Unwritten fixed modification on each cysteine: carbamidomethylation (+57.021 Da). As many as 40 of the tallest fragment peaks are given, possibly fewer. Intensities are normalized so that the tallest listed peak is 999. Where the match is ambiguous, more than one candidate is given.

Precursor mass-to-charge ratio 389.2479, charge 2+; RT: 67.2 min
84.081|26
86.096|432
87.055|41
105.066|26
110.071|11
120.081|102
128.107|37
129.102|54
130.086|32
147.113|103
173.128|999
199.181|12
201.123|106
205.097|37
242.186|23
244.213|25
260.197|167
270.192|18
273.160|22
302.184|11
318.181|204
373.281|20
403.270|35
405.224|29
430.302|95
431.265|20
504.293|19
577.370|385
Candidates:
* SIFGIIK (prob. 70%)
* SIFGILK (prob. 30%)
These differ only by I and L, which have the same mass.
What each peak is (top candidate): 173.128 is a2; 86.096 is immonium L/I; 577.370 is y5; 318.181 is int IFG; 260.197 is y2; 201.123 is b2; 147.113 is y1; 120.081 is immonium F; 430.302 is y4; 129.102 is y1-H2O; 205.097 is int FG; 130.086 is y1-NH3; 84.081 is immonium K-NH3; 242.186 is y2-H2O; 431.265 is int IFGI; 373.281 is y3

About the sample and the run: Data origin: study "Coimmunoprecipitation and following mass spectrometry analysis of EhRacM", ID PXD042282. Sampled organism(s): Entamoeba histolytica HM-1:IMSS. Sample details: strain: HM-1:IMSS; material: trophozoites; genotype: empty vector (pEhEx-HA mock); treatment: DSP crosslinking; medium: BIS medium; extract: anti-HA co-immunoprecipitation eluate. The peptides result from digestion with trypsin. Note that the instrument was Orbitrap Fusion Lumos.